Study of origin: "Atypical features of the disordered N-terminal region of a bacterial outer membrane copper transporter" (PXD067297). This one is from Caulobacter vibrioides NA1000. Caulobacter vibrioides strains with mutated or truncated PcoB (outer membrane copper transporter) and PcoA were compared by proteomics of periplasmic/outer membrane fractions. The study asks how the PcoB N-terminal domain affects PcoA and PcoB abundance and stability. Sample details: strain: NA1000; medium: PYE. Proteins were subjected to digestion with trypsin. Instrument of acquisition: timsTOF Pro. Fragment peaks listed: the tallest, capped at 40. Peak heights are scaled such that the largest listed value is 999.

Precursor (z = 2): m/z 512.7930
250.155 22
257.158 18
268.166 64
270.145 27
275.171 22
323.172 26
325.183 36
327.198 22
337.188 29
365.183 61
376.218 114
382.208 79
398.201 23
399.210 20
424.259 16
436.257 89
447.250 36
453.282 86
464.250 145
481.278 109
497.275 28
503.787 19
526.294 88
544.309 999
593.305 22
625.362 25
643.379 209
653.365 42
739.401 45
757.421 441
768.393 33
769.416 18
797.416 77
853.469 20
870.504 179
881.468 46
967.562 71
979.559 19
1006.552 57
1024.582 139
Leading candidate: GPLNVPATQK
Assignment confidence: confident
Runners-up: none close
Mass error: +0.1 ppm
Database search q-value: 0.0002
Protein match: N-acyl-L-amino acid amidohydrolase (CCNA_02900, A0A0H3CBR1)
Protein's organism: Caulobacter vibrioides
Neutral mass: 1023.571 Da
Stretches of unproven order: P6-A7, Q9-K10
Fragment assignments: [(250.155, "b3-H2O"), (268.166, "b3"), (270.145, "int PAT"), (275.171, "y2"), (365.183, "b4-NH3"), (376.218, "y3"), (382.208, "b4"), (398.201, "int PATQ"), (424.259, "int PLNV"), (453.282, "a5"), (464.250, "b5-NH3"), (481.278, "b5"), (503.787, "precursor-H2O²⁺"), (526.294, "y5-H2O"), (544.309, "y5"), (625.362, "y6-H2O"), (643.379, "y6"), (757.421, "y7"), (870.504, "y8"), (967.562, "y9"), (1024.582, "precursor")]